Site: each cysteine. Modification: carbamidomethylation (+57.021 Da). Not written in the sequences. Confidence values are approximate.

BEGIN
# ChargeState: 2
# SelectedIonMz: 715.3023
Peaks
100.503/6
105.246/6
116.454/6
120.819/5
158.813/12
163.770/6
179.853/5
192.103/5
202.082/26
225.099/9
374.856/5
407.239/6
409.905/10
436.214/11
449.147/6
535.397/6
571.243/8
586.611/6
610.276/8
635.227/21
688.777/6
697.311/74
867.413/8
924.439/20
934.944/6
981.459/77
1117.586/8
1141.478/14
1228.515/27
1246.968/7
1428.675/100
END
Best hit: NSSCGGGISSSSSSR, near certain
Modifications: only the fixed ones
Theoretical neutral mass: 1428.5899 Da
Share of listed intensity explained: 54%
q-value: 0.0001
Protein's organism: Homo sapiens
Observed mass: 1428.590 Da
Ions assigned: 202.082 b2; 436.214 y4; 449.147 b4; 571.243 y12(2+); 610.276 y6; 697.311 y7; 867.413 y9; 924.439 y10; 981.459 y11; 1141.478 y12; 1228.515 y13

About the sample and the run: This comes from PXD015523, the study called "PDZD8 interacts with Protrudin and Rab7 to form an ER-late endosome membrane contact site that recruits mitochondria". Sample species: Homo sapiens. The study identifies interaction partners of the ER protein PDZD8 and of Protrudin (ZFYVE27) to characterise an ER–late endosome membrane contact site. Endogenous proteins were immunoprecipitated from crosslinked HCT116 cells with anti-PDZD8 or anti-Protrudin antibodies, or without antibody as control, in three biological replicates each, and analysed by label-free mass spectrometry. Conditions of this sample: strain: HCT116; material: cells; treatment: DSP crosslinking; extract: immunoprecipitation, on-bead tryptic digest. The enzyme used for digestion was trypsin. The peptides were measured on Q Exactive Plus. These are deconvoluted peaks, so an ion of higher charge, the precursor included, can appear at its 1+ m/z.